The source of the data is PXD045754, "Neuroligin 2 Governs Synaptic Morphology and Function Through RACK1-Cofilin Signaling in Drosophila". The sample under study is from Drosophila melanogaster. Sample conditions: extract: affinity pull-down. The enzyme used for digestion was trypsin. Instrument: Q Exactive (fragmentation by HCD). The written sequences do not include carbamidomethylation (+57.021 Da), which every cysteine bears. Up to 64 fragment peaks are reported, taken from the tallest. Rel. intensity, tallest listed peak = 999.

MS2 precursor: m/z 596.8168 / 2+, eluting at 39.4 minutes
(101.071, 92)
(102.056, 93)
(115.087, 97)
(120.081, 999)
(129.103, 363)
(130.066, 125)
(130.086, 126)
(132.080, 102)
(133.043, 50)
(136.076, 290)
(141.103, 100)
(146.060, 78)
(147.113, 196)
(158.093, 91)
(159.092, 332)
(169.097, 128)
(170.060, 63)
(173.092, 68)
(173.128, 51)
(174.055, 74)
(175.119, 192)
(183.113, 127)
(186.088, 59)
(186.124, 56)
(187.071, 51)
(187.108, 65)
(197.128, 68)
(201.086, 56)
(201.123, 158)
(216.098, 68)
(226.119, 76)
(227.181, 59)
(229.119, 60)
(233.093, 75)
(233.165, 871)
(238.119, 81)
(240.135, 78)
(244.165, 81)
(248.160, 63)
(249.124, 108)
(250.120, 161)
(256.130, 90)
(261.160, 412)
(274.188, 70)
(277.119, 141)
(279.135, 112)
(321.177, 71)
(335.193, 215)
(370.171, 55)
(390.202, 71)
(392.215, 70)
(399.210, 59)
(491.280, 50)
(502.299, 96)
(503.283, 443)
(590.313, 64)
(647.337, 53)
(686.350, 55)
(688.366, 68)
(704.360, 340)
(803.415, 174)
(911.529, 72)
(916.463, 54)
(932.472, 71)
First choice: LFEVGGSPASTK (almost certain, 99%)
Modified residues: none; Species: Drosophila melanogaster
Marked peaks: 102.056: imm E, 120.081: imm F, 129.103: y1-H2O+, 130.086: y1-NH3+, 141.103: PA-CO internal, 147.113: y1+, 169.097: PA internal, 201.123: EV-CO internal, 229.119: EV internal, 233.165: a2+, 238.119: SPA-H2O internal, 248.160: y2+, 249.124: FE-CO internal, 256.130: SPA internal, 261.160: b2+, 277.119: FE internal, 335.193: y3+, 390.202: b3+, 503.283: y5+, 590.313: y6+, 647.337: y7+, 686.350: y8-H2O+, 704.360: y8+, 803.415: y9+, 932.472: y10+